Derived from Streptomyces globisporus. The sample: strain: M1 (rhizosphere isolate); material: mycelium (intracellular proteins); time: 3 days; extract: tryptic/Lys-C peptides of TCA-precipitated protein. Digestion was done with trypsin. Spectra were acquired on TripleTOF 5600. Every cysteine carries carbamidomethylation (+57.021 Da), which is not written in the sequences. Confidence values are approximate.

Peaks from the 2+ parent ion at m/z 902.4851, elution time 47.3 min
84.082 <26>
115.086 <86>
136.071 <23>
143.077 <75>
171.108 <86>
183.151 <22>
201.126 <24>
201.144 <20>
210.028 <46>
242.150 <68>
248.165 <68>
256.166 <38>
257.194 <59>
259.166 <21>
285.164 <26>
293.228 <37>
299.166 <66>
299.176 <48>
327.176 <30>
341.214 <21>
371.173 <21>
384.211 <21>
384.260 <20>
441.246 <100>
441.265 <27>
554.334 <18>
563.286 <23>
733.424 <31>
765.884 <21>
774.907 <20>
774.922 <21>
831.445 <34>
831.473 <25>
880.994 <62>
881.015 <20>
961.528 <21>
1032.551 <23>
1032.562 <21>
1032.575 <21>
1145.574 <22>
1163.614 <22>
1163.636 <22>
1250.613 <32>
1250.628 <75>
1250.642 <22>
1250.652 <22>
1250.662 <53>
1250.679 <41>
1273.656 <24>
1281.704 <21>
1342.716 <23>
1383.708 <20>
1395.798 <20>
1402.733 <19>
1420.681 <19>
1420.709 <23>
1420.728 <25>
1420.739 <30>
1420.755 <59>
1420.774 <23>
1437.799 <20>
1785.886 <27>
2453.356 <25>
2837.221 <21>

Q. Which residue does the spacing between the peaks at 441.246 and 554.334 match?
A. For a gap of 113.088, the match is leucine or isoleucine (L/I), with residue mass 113.084.

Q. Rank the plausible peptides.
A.
1) (carb)-VLQGLSMAIDRDTITK, 90%

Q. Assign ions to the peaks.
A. b4 441.246; a1 115.086; y2 248.165; b2 256.166; y15^2 831.445; y6 733.424; y13 1420.739; immonium K-NH3 84.082; y11 1250.642; y10 1163.614; y9 1032.562; y8 961.528; y14^2 774.907; y13-H2O 1402.733; b5 554.334

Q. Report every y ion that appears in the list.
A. y2, y6, y8, y9, y10, y11, y13, y14 and y15.